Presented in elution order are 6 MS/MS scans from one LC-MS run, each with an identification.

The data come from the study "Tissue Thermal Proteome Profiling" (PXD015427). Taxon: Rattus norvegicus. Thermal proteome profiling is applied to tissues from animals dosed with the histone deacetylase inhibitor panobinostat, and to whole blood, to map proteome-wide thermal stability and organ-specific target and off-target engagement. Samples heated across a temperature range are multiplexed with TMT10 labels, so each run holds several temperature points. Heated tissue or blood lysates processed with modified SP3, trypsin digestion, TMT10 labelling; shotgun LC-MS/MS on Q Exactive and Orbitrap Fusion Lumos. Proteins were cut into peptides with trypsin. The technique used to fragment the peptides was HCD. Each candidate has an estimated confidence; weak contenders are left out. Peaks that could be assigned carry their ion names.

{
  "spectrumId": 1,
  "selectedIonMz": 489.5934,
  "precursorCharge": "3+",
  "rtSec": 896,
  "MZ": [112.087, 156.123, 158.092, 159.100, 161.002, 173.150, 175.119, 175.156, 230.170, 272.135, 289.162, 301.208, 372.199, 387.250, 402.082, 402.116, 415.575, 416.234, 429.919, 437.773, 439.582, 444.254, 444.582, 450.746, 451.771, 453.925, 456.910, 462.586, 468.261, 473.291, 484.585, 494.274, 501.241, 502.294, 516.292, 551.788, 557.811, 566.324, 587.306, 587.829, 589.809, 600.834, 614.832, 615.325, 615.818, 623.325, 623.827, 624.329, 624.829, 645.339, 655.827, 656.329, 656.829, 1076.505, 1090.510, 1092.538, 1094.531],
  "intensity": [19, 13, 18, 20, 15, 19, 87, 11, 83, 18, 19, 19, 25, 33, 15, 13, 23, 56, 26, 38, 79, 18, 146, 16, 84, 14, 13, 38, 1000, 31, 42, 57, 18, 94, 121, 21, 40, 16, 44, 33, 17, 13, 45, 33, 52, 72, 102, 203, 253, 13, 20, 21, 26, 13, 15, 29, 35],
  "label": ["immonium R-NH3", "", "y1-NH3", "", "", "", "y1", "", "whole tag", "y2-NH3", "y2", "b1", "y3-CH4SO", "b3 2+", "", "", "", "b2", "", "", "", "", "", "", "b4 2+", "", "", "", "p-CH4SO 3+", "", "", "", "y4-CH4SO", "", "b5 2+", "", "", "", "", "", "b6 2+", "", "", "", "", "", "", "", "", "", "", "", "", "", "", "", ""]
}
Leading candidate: [TMT6plex]-ADK[TMT6plex]EEM[Oxidation]NR 90%
Modifications: a TMT 6/10/11-plex tag on the N-terminus, a TMT 6/10/11-plex tag on K3 and oxidation on M6
Calculated monoisotopic mass: 1465.7601 Da
Cleavages seen: 7 of 7
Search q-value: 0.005
Neutral mass: 1465.758 Da
Residues the ladder does not order: none

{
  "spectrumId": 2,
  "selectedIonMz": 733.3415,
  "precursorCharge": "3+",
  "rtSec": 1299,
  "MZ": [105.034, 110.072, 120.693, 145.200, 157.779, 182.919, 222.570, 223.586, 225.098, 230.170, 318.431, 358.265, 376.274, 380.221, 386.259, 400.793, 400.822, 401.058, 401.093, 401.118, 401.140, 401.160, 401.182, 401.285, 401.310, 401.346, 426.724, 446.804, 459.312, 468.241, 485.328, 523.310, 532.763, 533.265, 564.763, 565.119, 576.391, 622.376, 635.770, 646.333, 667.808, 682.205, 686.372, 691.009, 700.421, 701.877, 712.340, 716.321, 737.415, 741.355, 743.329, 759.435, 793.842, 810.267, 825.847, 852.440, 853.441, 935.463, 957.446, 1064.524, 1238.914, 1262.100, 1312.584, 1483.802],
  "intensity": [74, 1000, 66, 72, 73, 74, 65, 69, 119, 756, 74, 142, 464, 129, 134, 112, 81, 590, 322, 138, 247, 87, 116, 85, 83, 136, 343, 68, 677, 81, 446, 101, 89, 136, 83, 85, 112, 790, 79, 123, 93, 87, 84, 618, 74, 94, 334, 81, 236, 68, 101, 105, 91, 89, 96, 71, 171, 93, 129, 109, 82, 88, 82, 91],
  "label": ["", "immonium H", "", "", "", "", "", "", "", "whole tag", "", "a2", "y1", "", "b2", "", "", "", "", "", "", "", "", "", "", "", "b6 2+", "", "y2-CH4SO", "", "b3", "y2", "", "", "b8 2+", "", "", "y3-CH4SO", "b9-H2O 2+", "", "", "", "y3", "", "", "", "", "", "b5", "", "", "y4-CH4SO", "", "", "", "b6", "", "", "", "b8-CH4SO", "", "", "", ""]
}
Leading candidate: [TMT6plex]-GVVHDDM[Oxidation]EC[Carbamidomethyl]SHYM[Oxidation]K[TMT6plex] 99%
Modifications: a TMT 6/10/11-plex tag on the N-terminus, oxidation on M7, carbamidomethylation on C9, oxidation on M13 and a TMT 6/10/11-plex tag on K14
Calculated monoisotopic mass: 2197.0008 Da
Cleavages seen: 8 of 13
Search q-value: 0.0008
Neutral mass: 2197.003 Da
Residues the ladder does not order: G1-V2, H4-D5, M7-E8, C9-H11

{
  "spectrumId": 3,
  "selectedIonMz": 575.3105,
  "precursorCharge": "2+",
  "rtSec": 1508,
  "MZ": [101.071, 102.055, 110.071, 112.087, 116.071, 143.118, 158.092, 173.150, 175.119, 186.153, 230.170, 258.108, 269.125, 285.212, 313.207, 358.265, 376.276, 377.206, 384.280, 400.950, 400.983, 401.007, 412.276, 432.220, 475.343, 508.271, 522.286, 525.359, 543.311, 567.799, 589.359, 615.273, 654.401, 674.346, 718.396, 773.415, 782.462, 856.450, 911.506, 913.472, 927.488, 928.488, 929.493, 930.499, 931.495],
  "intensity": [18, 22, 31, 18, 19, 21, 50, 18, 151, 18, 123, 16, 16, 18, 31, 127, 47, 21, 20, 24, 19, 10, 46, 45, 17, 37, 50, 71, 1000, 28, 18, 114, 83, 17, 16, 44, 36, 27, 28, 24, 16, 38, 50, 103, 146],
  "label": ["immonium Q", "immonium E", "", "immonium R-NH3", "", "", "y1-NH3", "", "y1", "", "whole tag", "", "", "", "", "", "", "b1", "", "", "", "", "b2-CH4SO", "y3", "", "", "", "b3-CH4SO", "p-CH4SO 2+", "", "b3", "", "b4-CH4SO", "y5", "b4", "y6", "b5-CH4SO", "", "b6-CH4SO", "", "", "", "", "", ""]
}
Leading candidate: [TMT6plex]-M[Oxidation]VLEQER 90%
Modifications: a TMT 6/10/11-plex tag on the N-terminus and oxidation on M1
Calculated monoisotopic mass: 1148.6062 Da
Cleavages seen: 5 of 6
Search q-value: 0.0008
Neutral mass: 1148.606 Da
Residues the ladder does not order: Q5-E6

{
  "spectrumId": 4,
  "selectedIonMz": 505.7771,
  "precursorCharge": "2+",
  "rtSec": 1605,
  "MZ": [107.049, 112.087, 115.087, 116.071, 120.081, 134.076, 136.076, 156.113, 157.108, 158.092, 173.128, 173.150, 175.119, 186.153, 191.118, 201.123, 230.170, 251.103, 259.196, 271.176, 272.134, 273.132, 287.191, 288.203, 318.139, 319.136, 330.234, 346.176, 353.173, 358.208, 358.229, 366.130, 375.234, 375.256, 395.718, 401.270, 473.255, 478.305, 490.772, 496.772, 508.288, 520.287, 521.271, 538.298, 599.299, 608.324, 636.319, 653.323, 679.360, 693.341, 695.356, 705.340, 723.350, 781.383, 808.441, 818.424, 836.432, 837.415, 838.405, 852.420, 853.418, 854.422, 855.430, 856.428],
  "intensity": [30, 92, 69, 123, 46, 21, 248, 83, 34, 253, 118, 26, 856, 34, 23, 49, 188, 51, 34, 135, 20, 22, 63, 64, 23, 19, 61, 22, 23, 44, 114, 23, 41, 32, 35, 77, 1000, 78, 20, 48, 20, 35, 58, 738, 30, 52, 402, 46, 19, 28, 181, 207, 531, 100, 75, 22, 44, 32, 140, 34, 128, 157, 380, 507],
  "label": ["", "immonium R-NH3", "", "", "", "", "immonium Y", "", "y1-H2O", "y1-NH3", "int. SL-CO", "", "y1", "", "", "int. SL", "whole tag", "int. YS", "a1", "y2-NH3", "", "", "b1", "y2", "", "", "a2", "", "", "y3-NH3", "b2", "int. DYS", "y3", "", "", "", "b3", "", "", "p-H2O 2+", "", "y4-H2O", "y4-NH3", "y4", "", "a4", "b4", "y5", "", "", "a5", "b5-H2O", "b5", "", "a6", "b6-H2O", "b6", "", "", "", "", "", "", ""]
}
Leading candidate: [TMT6plex]-GADYSLR 99%
Modifications: a TMT 6/10/11-plex tag on the N-terminus
Calculated monoisotopic mass: 1009.5395 Da
Cleavages seen: 6 of 6
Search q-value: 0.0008
Neutral mass: 1009.540 Da
Residues the ladder does not order: none

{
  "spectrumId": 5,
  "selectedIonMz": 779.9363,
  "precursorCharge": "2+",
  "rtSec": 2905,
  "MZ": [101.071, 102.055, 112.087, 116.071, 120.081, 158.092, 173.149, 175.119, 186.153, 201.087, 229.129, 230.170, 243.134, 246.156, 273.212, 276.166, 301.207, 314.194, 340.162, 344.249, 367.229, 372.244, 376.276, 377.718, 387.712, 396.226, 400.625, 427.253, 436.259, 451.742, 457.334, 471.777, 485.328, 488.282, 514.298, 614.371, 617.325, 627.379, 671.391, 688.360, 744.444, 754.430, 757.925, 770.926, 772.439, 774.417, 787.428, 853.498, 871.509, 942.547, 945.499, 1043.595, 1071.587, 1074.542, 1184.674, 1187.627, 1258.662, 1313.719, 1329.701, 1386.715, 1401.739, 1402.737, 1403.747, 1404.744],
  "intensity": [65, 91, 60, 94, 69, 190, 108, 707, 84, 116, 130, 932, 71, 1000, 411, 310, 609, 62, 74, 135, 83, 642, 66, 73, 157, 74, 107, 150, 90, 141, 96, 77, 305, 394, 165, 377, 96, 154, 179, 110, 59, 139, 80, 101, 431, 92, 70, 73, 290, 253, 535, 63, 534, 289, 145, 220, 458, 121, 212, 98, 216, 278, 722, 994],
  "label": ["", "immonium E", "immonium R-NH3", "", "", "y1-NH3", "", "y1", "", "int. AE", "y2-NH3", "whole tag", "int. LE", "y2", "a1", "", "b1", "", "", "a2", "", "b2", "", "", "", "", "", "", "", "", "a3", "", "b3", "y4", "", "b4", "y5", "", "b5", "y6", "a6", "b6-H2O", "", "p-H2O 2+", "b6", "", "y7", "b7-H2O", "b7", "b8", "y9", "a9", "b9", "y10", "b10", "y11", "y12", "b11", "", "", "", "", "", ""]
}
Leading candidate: [TMT6plex]-AALEGTVAEIEAR 99%
Modifications: a TMT 6/10/11-plex tag on the N-terminus
Calculated monoisotopic mass: 1557.8565 Da
Cleavages seen: 12 of 12
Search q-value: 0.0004
Neutral mass: 1557.858 Da
Residues the ladder does not order: none

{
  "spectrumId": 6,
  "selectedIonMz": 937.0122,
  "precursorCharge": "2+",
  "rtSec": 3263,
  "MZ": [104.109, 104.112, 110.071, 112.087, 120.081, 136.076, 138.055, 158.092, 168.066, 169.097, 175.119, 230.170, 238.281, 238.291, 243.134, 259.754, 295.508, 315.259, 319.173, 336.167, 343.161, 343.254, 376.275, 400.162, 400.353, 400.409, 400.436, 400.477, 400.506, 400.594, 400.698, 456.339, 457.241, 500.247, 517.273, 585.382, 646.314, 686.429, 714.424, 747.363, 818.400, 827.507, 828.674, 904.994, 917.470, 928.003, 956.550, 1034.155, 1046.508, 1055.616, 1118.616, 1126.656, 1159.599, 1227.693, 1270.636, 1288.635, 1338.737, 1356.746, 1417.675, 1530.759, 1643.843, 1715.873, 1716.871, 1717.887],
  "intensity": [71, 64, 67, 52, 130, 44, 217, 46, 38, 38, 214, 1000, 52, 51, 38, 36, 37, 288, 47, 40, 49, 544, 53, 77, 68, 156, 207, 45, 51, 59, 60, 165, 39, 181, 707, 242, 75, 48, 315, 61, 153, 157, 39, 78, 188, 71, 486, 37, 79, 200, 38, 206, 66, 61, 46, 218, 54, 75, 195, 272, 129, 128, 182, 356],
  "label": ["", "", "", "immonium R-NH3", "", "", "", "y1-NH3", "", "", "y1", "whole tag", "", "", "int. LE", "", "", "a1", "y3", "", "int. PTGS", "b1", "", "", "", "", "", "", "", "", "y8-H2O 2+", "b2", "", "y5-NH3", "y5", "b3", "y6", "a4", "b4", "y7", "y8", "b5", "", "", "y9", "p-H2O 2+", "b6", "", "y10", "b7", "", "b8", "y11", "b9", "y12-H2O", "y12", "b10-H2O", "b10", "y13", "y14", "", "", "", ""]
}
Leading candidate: [TMT6plex]-LLEELEVATEPTGSR 99%
Modifications: a TMT 6/10/11-plex tag on the N-terminus
Calculated monoisotopic mass: 1872.0043 Da
Cleavages seen: 12 of 14
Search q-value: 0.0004
Neutral mass: 1872.010 Da
Residues the ladder does not order: P11-T12, G13-S14